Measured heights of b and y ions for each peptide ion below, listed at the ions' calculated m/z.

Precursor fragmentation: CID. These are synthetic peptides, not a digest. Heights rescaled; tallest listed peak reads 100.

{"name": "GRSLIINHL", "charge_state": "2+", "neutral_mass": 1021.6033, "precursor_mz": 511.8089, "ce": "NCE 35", "peaks": [
  {"mz": 214.130, "intensity": 1, "annotation": "b2"},
  {"mz": 264.169, "intensity": 1, "annotation": "b5²⁺"},
  {"mz": 269.161, "intensity": 13, "annotation": "y2"},
  {"mz": 301.162, "intensity": 1, "annotation": "b3"},
  {"mz": 305.190, "intensity": 1, "annotation": "y5²⁺"},
  {"mz": 320.711, "intensity": 1, "annotation": "b6²⁺"},
  {"mz": 377.732, "intensity": 1, "annotation": "b7²⁺"},
  {"mz": 383.204, "intensity": 10, "annotation": "y3"},
  {"mz": 414.246, "intensity": 2, "annotation": "b4"},
  {"mz": 446.262, "intensity": 100, "annotation": "b8²⁺"},
  {"mz": 483.298, "intensity": 9, "annotation": "y8²⁺"},
  {"mz": 496.288, "intensity": 8, "annotation": "y4"},
  {"mz": 527.330, "intensity": 11, "annotation": "b5"},
  {"mz": 609.372, "intensity": 2, "annotation": "y5"},
  {"mz": 640.414, "intensity": 19, "annotation": "b6"},
  {"mz": 722.456, "intensity": 1, "annotation": "y6"},
  {"mz": 754.457, "intensity": 46, "annotation": "b7"},
  {"mz": 809.488, "intensity": 3, "annotation": "y7"},
  {"mz": 891.516, "intensity": 4, "annotation": "b8"},
  {"mz": 965.589, "intensity": 1, "annotation": "y8"}
]}

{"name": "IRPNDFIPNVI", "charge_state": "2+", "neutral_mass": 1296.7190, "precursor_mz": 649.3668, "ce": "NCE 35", "peaks": [
  {"mz": 231.170, "intensity": 1, "annotation": "y2"},
  {"mz": 270.192, "intensity": 3, "annotation": "b2"},
  {"mz": 345.213, "intensity": 1, "annotation": "y3"},
  {"mz": 367.245, "intensity": 1, "annotation": "b3"},
  {"mz": 372.195, "intensity": 1, "annotation": "b6²⁺"},
  {"mz": 428.737, "intensity": 1, "annotation": "b7²⁺"},
  {"mz": 442.266, "intensity": 71, "annotation": "y4"},
  {"mz": 477.264, "intensity": 1, "annotation": "b8²⁺"},
  {"mz": 481.288, "intensity": 1, "annotation": "b4"},
  {"mz": 534.285, "intensity": 7, "annotation": "b9²⁺"},
  {"mz": 555.350, "intensity": 3, "annotation": "y5"},
  {"mz": 583.819, "intensity": 93, "annotation": "b10²⁺"},
  {"mz": 592.825, "intensity": 2, "annotation": "y10²⁺"},
  {"mz": 596.315, "intensity": 4, "annotation": "b5"},
  {"mz": 702.419, "intensity": 1, "annotation": "y6"},
  {"mz": 743.383, "intensity": 4, "annotation": "b6"},
  {"mz": 817.445, "intensity": 1, "annotation": "y7"},
  {"mz": 856.468, "intensity": 100, "annotation": "b7"},
  {"mz": 953.520, "intensity": 1, "annotation": "b8"},
  {"mz": 1028.541, "intensity": 8, "annotation": "y9"},
  {"mz": 1067.563, "intensity": 3, "annotation": "b9"},
  {"mz": 1166.632, "intensity": 1, "annotation": "b10"}
]}

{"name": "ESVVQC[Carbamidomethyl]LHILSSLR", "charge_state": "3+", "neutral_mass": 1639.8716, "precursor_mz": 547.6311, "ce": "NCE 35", "peaks": [
  {"mz": 175.119, "intensity": 1, "annotation": "y1"},
  {"mz": 188.121, "intensity": 1, "annotation": "y3²⁺"},
  {"mz": 217.082, "intensity": 1, "annotation": "b2"},
  {"mz": 231.637, "intensity": 1, "annotation": "y4²⁺"},
  {"mz": 288.179, "intensity": 1, "annotation": "y5²⁺"},
  {"mz": 288.203, "intensity": 1, "annotation": "y2"},
  {"mz": 316.150, "intensity": 2, "annotation": "b3"},
  {"mz": 344.721, "intensity": 1, "annotation": "y6²⁺"},
  {"mz": 375.235, "intensity": 4, "annotation": "y3"},
  {"mz": 413.251, "intensity": 38, "annotation": "y7²⁺"},
  {"mz": 415.219, "intensity": 2, "annotation": "b4"},
  {"mz": 462.267, "intensity": 21, "annotation": "y4"},
  {"mz": 469.793, "intensity": 23, "annotation": "y8²⁺"},
  {"mz": 477.229, "intensity": 1, "annotation": "b8²⁺"},
  {"mz": 533.771, "intensity": 1, "annotation": "b9²⁺"},
  {"mz": 543.277, "intensity": 1, "annotation": "b5"},
  {"mz": 549.808, "intensity": 4, "annotation": "y9²⁺"},
  {"mz": 575.351, "intensity": 15, "annotation": "y5"},
  {"mz": 590.313, "intensity": 1, "annotation": "b10²⁺"},
  {"mz": 613.837, "intensity": 100, "annotation": "y10²⁺"},
  {"mz": 633.829, "intensity": 1, "annotation": "b11²⁺"},
  {"mz": 663.372, "intensity": 35, "annotation": "y11²⁺"},
  {"mz": 677.345, "intensity": 1, "annotation": "b12²⁺"},
  {"mz": 688.435, "intensity": 9, "annotation": "y6"},
  {"mz": 703.308, "intensity": 1, "annotation": "b6"},
  {"mz": 712.906, "intensity": 10, "annotation": "y12²⁺"},
  {"mz": 733.887, "intensity": 1, "annotation": "b13²⁺"},
  {"mz": 756.422, "intensity": 1, "annotation": "y13²⁺"},
  {"mz": 816.392, "intensity": 1, "annotation": "b7"},
  {"mz": 825.494, "intensity": 5, "annotation": "y7"},
  {"mz": 938.578, "intensity": 1, "annotation": "y8"},
  {"mz": 953.451, "intensity": 1, "annotation": "b8"},
  {"mz": 1066.535, "intensity": 1, "annotation": "b9"},
  {"mz": 1098.609, "intensity": 1, "annotation": "y9"},
  {"mz": 1226.667, "intensity": 1, "annotation": "y10"}
]}

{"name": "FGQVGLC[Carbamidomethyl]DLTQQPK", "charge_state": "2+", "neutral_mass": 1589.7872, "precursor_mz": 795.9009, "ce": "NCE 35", "peaks": [
  {"mz": 244.166, "intensity": 6, "annotation": "y2"},
  {"mz": 333.156, "intensity": 17, "annotation": "b3"},
  {"mz": 372.224, "intensity": 7, "annotation": "y3"},
  {"mz": 415.224, "intensity": 2, "annotation": "y7²⁺"},
  {"mz": 432.224, "intensity": 9, "annotation": "b4"},
  {"mz": 489.246, "intensity": 3, "annotation": "b5"},
  {"mz": 495.240, "intensity": 1, "annotation": "y8²⁺"},
  {"mz": 500.283, "intensity": 8, "annotation": "y4"},
  {"mz": 551.782, "intensity": 1, "annotation": "y9²⁺"},
  {"mz": 580.292, "intensity": 1, "annotation": "y10²⁺"},
  {"mz": 601.330, "intensity": 22, "annotation": "y5"},
  {"mz": 602.330, "intensity": 14, "annotation": "b6"},
  {"mz": 629.827, "intensity": 6, "annotation": "y11²⁺"},
  {"mz": 693.856, "intensity": 9, "annotation": "y12²⁺"},
  {"mz": 714.414, "intensity": 13, "annotation": "y6"},
  {"mz": 722.367, "intensity": 4, "annotation": "y13²⁺"},
  {"mz": 762.360, "intensity": 5, "annotation": "b7"},
  {"mz": 829.441, "intensity": 21, "annotation": "y7"},
  {"mz": 877.387, "intensity": 7, "annotation": "b8"},
  {"mz": 989.472, "intensity": 70, "annotation": "y8"},
  {"mz": 990.471, "intensity": 21, "annotation": "b9"},
  {"mz": 1091.519, "intensity": 5, "annotation": "b10"},
  {"mz": 1102.556, "intensity": 23, "annotation": "y9"},
  {"mz": 1159.578, "intensity": 100, "annotation": "y10"},
  {"mz": 1219.578, "intensity": 12, "annotation": "b11"},
  {"mz": 1258.646, "intensity": 27, "annotation": "y11"},
  {"mz": 1347.636, "intensity": 25, "annotation": "b12"},
  {"mz": 1386.705, "intensity": 1, "annotation": "y12"},
  {"mz": 1443.726, "intensity": 1, "annotation": "y13"},
  {"mz": 1444.689, "intensity": 1, "annotation": "b13"}
]}

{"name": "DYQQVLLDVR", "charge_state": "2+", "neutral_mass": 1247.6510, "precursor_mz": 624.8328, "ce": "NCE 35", "peaks": [
  {"mz": 175.119, "intensity": 1, "annotation": "y1"},
  {"mz": 274.187, "intensity": 37, "annotation": "y2"},
  {"mz": 279.098, "intensity": 6, "annotation": "b2"},
  {"mz": 308.195, "intensity": 1, "annotation": "y5²⁺"},
  {"mz": 389.214, "intensity": 71, "annotation": "y3"},
  {"mz": 407.156, "intensity": 12, "annotation": "b3"},
  {"mz": 421.758, "intensity": 1, "annotation": "y7²⁺"},
  {"mz": 502.298, "intensity": 71, "annotation": "y4"},
  {"mz": 535.215, "intensity": 20, "annotation": "b4"},
  {"mz": 567.319, "intensity": 5, "annotation": "y9²⁺"},
  {"mz": 615.382, "intensity": 100, "annotation": "y5"},
  {"mz": 634.283, "intensity": 49, "annotation": "b5"},
  {"mz": 714.451, "intensity": 37, "annotation": "y6"},
  {"mz": 747.367, "intensity": 53, "annotation": "b6"},
  {"mz": 842.509, "intensity": 45, "annotation": "y7"},
  {"mz": 860.451, "intensity": 57, "annotation": "b7"},
  {"mz": 970.568, "intensity": 9, "annotation": "y8"},
  {"mz": 975.478, "intensity": 14, "annotation": "b8"},
  {"mz": 1074.547, "intensity": 23, "annotation": "b9"},
  {"mz": 1133.631, "intensity": 1, "annotation": "y9"}
]}

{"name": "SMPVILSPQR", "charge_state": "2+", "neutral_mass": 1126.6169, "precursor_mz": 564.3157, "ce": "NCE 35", "peaks": [
  {"mz": 175.119, "intensity": 1, "annotation": "y1"},
  {"mz": 219.080, "intensity": 1, "annotation": "b2"},
  {"mz": 303.178, "intensity": 1, "annotation": "y2"},
  {"mz": 316.133, "intensity": 1, "annotation": "b3"},
  {"mz": 400.230, "intensity": 8, "annotation": "y3"},
  {"mz": 406.753, "intensity": 1, "annotation": "y7²⁺"},
  {"mz": 415.201, "intensity": 2, "annotation": "b4"},
  {"mz": 455.279, "intensity": 100, "annotation": "y8²⁺"},
  {"mz": 487.262, "intensity": 25, "annotation": "y4"},
  {"mz": 520.800, "intensity": 1, "annotation": "y9²⁺"},
  {"mz": 528.285, "intensity": 7, "annotation": "b5"},
  {"mz": 600.346, "intensity": 10, "annotation": "y5"},
  {"mz": 641.369, "intensity": 15, "annotation": "b6"},
  {"mz": 713.430, "intensity": 4, "annotation": "y6"},
  {"mz": 728.401, "intensity": 5, "annotation": "b7"},
  {"mz": 812.499, "intensity": 1, "annotation": "y7"},
  {"mz": 825.454, "intensity": 1, "annotation": "b8"},
  {"mz": 909.552, "intensity": 9, "annotation": "y8"},
  {"mz": 953.512, "intensity": 1, "annotation": "b9"},
  {"mz": 1040.592, "intensity": 1, "annotation": "y9"}
]}

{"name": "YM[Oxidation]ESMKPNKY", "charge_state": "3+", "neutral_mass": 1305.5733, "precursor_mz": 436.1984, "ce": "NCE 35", "peaks": [
  {"mz": 182.081, "intensity": 27, "annotation": "y1"},
  {"mz": 261.140, "intensity": 16, "annotation": "y4²⁺"},
  {"mz": 310.176, "intensity": 4, "annotation": "y2"},
  {"mz": 311.106, "intensity": 26, "annotation": "b2"},
  {"mz": 325.187, "intensity": 6, "annotation": "y5²⁺"},
  {"mz": 390.707, "intensity": 6, "annotation": "y6²⁺"},
  {"mz": 393.662, "intensity": 4, "annotation": "b6²⁺"},
  {"mz": 424.219, "intensity": 11, "annotation": "y3"},
  {"mz": 434.223, "intensity": 1, "annotation": "y7²⁺"},
  {"mz": 440.149, "intensity": 4, "annotation": "b3"},
  {"mz": 442.188, "intensity": 1, "annotation": "b7²⁺"},
  {"mz": 498.745, "intensity": 100, "annotation": "y8²⁺"},
  {"mz": 521.272, "intensity": 55, "annotation": "y4"},
  {"mz": 527.181, "intensity": 6, "annotation": "b4"},
  {"mz": 563.257, "intensity": 77, "annotation": "b9²⁺"},
  {"mz": 572.262, "intensity": 95, "annotation": "y9²⁺"},
  {"mz": 649.367, "intensity": 4, "annotation": "y5"},
  {"mz": 658.221, "intensity": 8, "annotation": "b5"},
  {"mz": 780.407, "intensity": 1, "annotation": "y6"},
  {"mz": 786.316, "intensity": 2, "annotation": "b6"},
  {"mz": 867.439, "intensity": 1, "annotation": "y7"},
  {"mz": 883.369, "intensity": 1, "annotation": "b7"},
  {"mz": 996.482, "intensity": 1, "annotation": "y8"},
  {"mz": 997.412, "intensity": 1, "annotation": "b8"}
]}

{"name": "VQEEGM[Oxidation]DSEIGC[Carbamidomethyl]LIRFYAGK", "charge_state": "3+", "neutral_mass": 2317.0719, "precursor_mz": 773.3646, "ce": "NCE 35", "peaks": [
  {"mz": 228.134, "intensity": 3, "annotation": "b2"},
  {"mz": 275.171, "intensity": 1, "annotation": "y3"},
  {"mz": 357.177, "intensity": 2, "annotation": "b3"},
  {"mz": 371.206, "intensity": 1, "annotation": "y6²⁺"},
  {"mz": 438.235, "intensity": 1, "annotation": "y4"},
  {"mz": 484.290, "intensity": 1, "annotation": "y8²⁺"},
  {"mz": 486.219, "intensity": 2, "annotation": "b4"},
  {"mz": 543.241, "intensity": 1, "annotation": "b5"},
  {"mz": 564.305, "intensity": 1, "annotation": "y9²⁺"},
  {"mz": 585.303, "intensity": 1, "annotation": "y5"},
  {"mz": 592.816, "intensity": 3, "annotation": "y10²⁺"},
  {"mz": 649.358, "intensity": 2, "annotation": "y11²⁺"},
  {"mz": 690.276, "intensity": 1, "annotation": "b6"},
  {"mz": 713.879, "intensity": 2, "annotation": "y12²⁺"},
  {"mz": 741.404, "intensity": 4, "annotation": "y6"},
  {"mz": 757.395, "intensity": 5, "annotation": "y13²⁺"},
  {"mz": 805.303, "intensity": 1, "annotation": "b7"},
  {"mz": 814.909, "intensity": 6, "annotation": "y14²⁺"},
  {"mz": 854.488, "intensity": 1, "annotation": "y7"},
  {"mz": 867.395, "intensity": 1, "annotation": "b15²⁺"},
  {"mz": 888.426, "intensity": 3, "annotation": "y15²⁺"},
  {"mz": 892.335, "intensity": 1, "annotation": "b8"},
  {"mz": 916.937, "intensity": 22, "annotation": "y16²⁺"},
  {"mz": 940.930, "intensity": 1, "annotation": "b16²⁺"},
  {"mz": 967.572, "intensity": 1, "annotation": "y8"},
  {"mz": 981.458, "intensity": 24, "annotation": "y17²⁺"},
  {"mz": 1021.378, "intensity": 1, "annotation": "b9"},
  {"mz": 1022.461, "intensity": 1, "annotation": "b17²⁺"},
  {"mz": 1045.980, "intensity": 100, "annotation": "y18²⁺"},
  {"mz": 1086.490, "intensity": 1, "annotation": "b19²⁺"},
  {"mz": 1110.009, "intensity": 1, "annotation": "y19²⁺"},
  {"mz": 1127.603, "intensity": 1, "annotation": "y9"},
  {"mz": 1134.462, "intensity": 1, "annotation": "b10"},
  {"mz": 1184.625, "intensity": 1, "annotation": "y10"},
  {"mz": 1191.483, "intensity": 1, "annotation": "b11"},
  {"mz": 1297.708, "intensity": 1, "annotation": "y11"},
  {"mz": 1351.514, "intensity": 1, "annotation": "b12"},
  {"mz": 1426.751, "intensity": 1, "annotation": "y12"},
  {"mz": 1513.783, "intensity": 1, "annotation": "y13"},
  {"mz": 1577.682, "intensity": 1, "annotation": "b14"},
  {"mz": 1628.810, "intensity": 1, "annotation": "y14"}
]}

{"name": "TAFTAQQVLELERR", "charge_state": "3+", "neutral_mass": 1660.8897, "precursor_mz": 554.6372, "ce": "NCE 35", "peaks": [
  {"mz": 166.114, "intensity": 1, "annotation": "y2²⁺"},
  {"mz": 173.092, "intensity": 4, "annotation": "b2"},
  {"mz": 175.119, "intensity": 1, "annotation": "y1"},
  {"mz": 287.177, "intensity": 1, "annotation": "y4²⁺"},
  {"mz": 320.160, "intensity": 2, "annotation": "b3"},
  {"mz": 331.220, "intensity": 1, "annotation": "y2"},
  {"mz": 351.698, "intensity": 1, "annotation": "y5²⁺"},
  {"mz": 408.240, "intensity": 1, "annotation": "y6²⁺"},
  {"mz": 421.208, "intensity": 1, "annotation": "b4"},
  {"mz": 457.775, "intensity": 1, "annotation": "y7²⁺"},
  {"mz": 460.263, "intensity": 1, "annotation": "y3"},
  {"mz": 521.804, "intensity": 1, "annotation": "y8²⁺"},
  {"mz": 573.347, "intensity": 1, "annotation": "y4"},
  {"mz": 585.833, "intensity": 4, "annotation": "y9²⁺"},
  {"mz": 671.875, "intensity": 23, "annotation": "y11²⁺"},
  {"mz": 702.389, "intensity": 1, "annotation": "y5"},
  {"mz": 744.396, "intensity": 1, "annotation": "b13²⁺"},
  {"mz": 745.410, "intensity": 100, "annotation": "y12²⁺"},
  {"mz": 748.362, "intensity": 1, "annotation": "b7"},
  {"mz": 780.928, "intensity": 2, "annotation": "y13²⁺"},
  {"mz": 815.473, "intensity": 1, "annotation": "y6"},
  {"mz": 847.431, "intensity": 1, "annotation": "b8"},
  {"mz": 960.515, "intensity": 1, "annotation": "b9"},
  {"mz": 1202.642, "intensity": 1, "annotation": "b11"},
  {"mz": 1331.684, "intensity": 1, "annotation": "b12"}
]}

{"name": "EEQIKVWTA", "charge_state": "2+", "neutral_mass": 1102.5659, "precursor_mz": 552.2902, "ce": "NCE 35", "peaks": [
  {"mz": 191.103, "intensity": 29, "annotation": "y2"},
  {"mz": 259.092, "intensity": 6, "annotation": "b2"},
  {"mz": 302.676, "intensity": 1, "annotation": "y5²⁺"},
  {"mz": 359.218, "intensity": 2, "annotation": "y6²⁺"},
  {"mz": 364.203, "intensity": 1, "annotation": "b6²⁺"},
  {"mz": 377.182, "intensity": 21, "annotation": "y3"},
  {"mz": 387.151, "intensity": 10, "annotation": "b3"},
  {"mz": 423.248, "intensity": 12, "annotation": "y7²⁺"},
  {"mz": 457.243, "intensity": 1, "annotation": "b7²⁺"},
  {"mz": 476.250, "intensity": 32, "annotation": "y4"},
  {"mz": 487.769, "intensity": 3, "annotation": "y8²⁺"},
  {"mz": 500.235, "intensity": 17, "annotation": "b4"},
  {"mz": 507.766, "intensity": 35, "annotation": "b8²⁺"},
  {"mz": 604.345, "intensity": 100, "annotation": "y5"},
  {"mz": 628.330, "intensity": 4, "annotation": "b5"},
  {"mz": 717.429, "intensity": 22, "annotation": "y6"},
  {"mz": 727.398, "intensity": 9, "annotation": "b6"},
  {"mz": 845.488, "intensity": 15, "annotation": "y7"},
  {"mz": 913.478, "intensity": 23, "annotation": "b7"},
  {"mz": 974.531, "intensity": 1, "annotation": "y8"},
  {"mz": 1014.525, "intensity": 2, "annotation": "b8"}
]}

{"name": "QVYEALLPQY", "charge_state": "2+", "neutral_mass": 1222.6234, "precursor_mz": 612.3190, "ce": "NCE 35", "peaks": [
  {"mz": 182.081, "intensity": 9, "annotation": "y1"},
  {"mz": 228.134, "intensity": 1, "annotation": "b2"},
  {"mz": 310.140, "intensity": 100, "annotation": "y2"},
  {"mz": 391.198, "intensity": 1, "annotation": "b3"},
  {"mz": 407.193, "intensity": 1, "annotation": "y3"},
  {"mz": 520.240, "intensity": 1, "annotation": "b4"},
  {"mz": 520.277, "intensity": 1, "annotation": "y4"},
  {"mz": 591.277, "intensity": 4, "annotation": "b5"},
  {"mz": 704.361, "intensity": 1, "annotation": "b6"},
  {"mz": 704.398, "intensity": 1, "annotation": "y6"},
  {"mz": 817.445, "intensity": 2, "annotation": "b7"},
  {"mz": 833.440, "intensity": 1, "annotation": "y7"},
  {"mz": 914.498, "intensity": 11, "annotation": "b8"},
  {"mz": 996.504, "intensity": 1, "annotation": "y8"},
  {"mz": 1042.557, "intensity": 11, "annotation": "b9"},
  {"mz": 1095.572, "intensity": 1, "annotation": "y9"}
]}